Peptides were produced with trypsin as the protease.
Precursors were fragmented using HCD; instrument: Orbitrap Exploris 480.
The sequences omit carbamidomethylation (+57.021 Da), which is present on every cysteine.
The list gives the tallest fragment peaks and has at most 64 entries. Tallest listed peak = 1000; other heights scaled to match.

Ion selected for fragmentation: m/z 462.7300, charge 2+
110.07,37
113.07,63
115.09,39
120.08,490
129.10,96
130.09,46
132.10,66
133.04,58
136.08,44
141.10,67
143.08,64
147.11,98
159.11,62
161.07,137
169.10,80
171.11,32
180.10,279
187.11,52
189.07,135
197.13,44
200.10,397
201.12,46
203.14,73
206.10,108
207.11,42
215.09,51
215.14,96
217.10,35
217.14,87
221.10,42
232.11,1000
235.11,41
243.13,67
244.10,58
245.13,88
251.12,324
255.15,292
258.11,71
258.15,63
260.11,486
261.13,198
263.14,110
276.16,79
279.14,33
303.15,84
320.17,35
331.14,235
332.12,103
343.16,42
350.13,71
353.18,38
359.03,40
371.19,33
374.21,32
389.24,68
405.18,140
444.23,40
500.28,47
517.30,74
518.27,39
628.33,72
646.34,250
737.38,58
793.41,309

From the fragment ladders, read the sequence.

Neutral mass 923.445 Da (precursor m/z 462.7300, 2+).

y series read C-terminus first; origin at water plus a proton (19.018):
y1 147.11: +128.09 = K
y2 276.16: +129.05 = E
y3 389.24: +113.08 = L/I
y4 517.30: +128.06 = Q
y5 646.34: +129.04 = E
y6 793.41: +147.07 = F
Going from the last y ion to the whole peptide (MH+): 131.04 = M

The peptide matched here is MFEQIEK; its mass is calculated as 923.442 Da. The masses do not tell L from I, so that choice is not read from the ladders.

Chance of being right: 99%
Peak assignments:
y1	147.11
y2	276.16
y3	389.24
y4	517.30
y5	646.34
y6	793.41
y1-H2O	129.10
y1-NH3	130.09
y2-H2O	258.15
y5-H2O	628.33
a2	251.12
internal EQI-H2O	353.18
internal EQI	371.19
internal FEQ	405.18
imm(F)	120.08